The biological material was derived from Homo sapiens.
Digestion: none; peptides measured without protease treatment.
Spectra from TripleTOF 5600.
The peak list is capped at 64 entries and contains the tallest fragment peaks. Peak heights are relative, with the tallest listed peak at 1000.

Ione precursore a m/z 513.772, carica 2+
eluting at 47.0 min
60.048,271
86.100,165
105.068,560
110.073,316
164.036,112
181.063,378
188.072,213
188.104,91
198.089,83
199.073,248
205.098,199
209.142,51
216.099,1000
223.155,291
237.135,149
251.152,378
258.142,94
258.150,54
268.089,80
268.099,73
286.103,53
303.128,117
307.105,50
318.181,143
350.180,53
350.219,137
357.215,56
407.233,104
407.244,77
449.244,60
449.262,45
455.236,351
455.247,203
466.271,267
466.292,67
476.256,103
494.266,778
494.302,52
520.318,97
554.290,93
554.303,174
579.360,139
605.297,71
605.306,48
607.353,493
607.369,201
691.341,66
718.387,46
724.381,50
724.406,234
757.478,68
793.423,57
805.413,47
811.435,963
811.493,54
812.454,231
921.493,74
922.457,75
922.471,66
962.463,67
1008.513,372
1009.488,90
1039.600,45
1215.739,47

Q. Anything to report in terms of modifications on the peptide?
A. None.

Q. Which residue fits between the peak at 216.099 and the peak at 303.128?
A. The residue matching the gap of 87.029 is serine (S), residue mass 87.032.

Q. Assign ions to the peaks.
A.
  205.10 y(1)
  318.18 y(2)
  455.24 y(3)
  554.30 y(4)
  724.41 y(6)
  811.44 y(7)
  216.10 b(2)
  303.13 b(3)
  793.42 y(7)-H2O
  921.49 y(8)-H2O
  922.47 y(8)-NH3
  198.09 b(2)-H2O
  199.07 b(2)-NH3
  286.10 b(3)-NH3
  554.29 b(6)-H2O
  691.34 b(7)-H2O
  805.41 b(8)-NH3
  188.10 a(2)
  258.14 internal-SGL
  350.22 internal-LVH
  110.07 H immonium

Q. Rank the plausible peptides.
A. SQSGLVHIW
Match probability: 99%

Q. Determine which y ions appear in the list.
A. y1, y2, y3, y4, y6 and y7.

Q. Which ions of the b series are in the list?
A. b2 and b3.